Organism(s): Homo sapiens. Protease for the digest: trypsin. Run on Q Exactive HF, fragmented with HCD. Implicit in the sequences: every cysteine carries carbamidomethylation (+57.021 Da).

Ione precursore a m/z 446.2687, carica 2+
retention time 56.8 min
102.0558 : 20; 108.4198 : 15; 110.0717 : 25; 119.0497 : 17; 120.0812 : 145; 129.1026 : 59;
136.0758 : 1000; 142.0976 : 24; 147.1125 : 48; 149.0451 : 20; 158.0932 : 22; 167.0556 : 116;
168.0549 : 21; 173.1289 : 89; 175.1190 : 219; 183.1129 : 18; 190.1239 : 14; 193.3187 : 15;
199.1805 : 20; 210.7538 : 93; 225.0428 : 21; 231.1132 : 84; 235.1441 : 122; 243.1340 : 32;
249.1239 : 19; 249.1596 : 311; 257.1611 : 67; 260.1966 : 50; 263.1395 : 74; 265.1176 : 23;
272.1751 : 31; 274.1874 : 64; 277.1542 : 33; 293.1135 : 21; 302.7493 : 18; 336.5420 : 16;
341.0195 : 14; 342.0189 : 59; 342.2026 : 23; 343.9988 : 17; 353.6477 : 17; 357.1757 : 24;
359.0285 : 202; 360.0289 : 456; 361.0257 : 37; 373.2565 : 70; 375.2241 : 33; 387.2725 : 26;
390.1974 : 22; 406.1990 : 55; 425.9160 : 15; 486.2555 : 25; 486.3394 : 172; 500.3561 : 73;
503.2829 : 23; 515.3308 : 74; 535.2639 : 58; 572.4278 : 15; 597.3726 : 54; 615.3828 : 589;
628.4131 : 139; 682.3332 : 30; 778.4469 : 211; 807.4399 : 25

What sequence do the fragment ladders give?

Precursor m/z = 446.2687, charge = 2+, neutral mass = 890.523 Da.

y ions: C-terminus first, starting mass water plus a proton (19.018):
y1 175.1190: +156.1012 = R
y2 274.1874: +99.0684 = V
y3 373.2565: +99.0691 = V
y4 486.3394: +113.0829 = L/I
y5 615.3828: +129.0434 = E
y6 778.4469: +163.0641 = Y
Subtracting the last y ion from MH+: 113.08 = L/I

The b ions, taken from the N-terminus, build up from a proton (1.007):
b2 277.1542: +276.1469 = a gap (could be L/I + Y, in either order)
b3 406.1990: +129.0448 = E

LYELVVR matches; calculated mass 890.523 Da. Note that the steps do not separate L from I.

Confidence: 99%
Fragment assignments: 175.1190 is y1 +R, 274.1874 is y2 +V, 373.2565 is y3 +V, 486.3394 is y4 +L, 615.3828 is y5 +E, 778.4469 is y6 +Y, 277.1542 is b2 +LY, 406.1990 is b3 +E, 158.0932 is y1-NH3, 257.1611 is y2-NH3, 597.3726 is y5-H2O, 249.1596 is a2, 243.1340 is int(EL), 265.1176 is int(YE-CO), 293.1135 is int(YE), 342.2026 is int(ELV), 102.0558 is imm E, 136.0758 is imm Y